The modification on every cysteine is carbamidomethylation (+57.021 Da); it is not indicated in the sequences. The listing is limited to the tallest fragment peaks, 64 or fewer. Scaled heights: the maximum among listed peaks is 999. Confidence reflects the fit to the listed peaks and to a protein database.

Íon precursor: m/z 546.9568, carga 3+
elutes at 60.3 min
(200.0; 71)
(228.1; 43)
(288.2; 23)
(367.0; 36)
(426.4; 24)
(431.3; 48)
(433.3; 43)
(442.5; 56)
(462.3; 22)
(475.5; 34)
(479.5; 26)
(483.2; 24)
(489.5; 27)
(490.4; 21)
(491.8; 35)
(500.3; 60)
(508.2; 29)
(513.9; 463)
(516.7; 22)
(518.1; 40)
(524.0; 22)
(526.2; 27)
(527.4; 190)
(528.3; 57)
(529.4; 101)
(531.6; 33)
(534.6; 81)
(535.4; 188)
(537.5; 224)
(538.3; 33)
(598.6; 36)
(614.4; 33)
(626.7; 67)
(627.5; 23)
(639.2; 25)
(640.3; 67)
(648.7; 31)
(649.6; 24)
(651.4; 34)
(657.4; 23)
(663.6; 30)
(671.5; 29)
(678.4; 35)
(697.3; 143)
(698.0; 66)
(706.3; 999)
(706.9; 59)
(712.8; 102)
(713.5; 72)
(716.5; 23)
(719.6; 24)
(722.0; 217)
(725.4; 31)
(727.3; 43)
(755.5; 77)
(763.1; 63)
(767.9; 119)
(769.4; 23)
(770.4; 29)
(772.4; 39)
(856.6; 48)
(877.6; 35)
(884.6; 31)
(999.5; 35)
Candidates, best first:
1) NIDK(+8)YNQDLTQIR(+10) (prob. 99%)
Monoisotopic mass: 1637.8492 Da; Precursor mass error: -0.4 ppm; Intensity explained: 36%; Cleavages seen: 6 of 12; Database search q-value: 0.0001; Protein match: Peptide chain release factor 2 (prfB, Q99VM1); Order not shown by the fragments: D3-Q7, Q11-R13
Peak assignments:
* 228.1 = b2
* 426.4 = y3
* 500.3 = b8++
* 527.4 = y4
* 528.3 = y4 isotope
* 697.3 = y11-H2O++
* 706.3 = y11++
* 755.5 = y6
* 763.1 = y12++
* 884.6 = b7
* 999.5 = b8

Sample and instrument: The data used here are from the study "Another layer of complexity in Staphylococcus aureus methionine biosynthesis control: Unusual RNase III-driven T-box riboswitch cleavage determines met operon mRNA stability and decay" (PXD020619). The sample derives from Staphylococcus aureus subsp. aureus str. Newman. Protein cleavage by trypsin. Acquired with CID fragmentation. Fragments were measured at unit resolution, so match them within 0.5 m/z.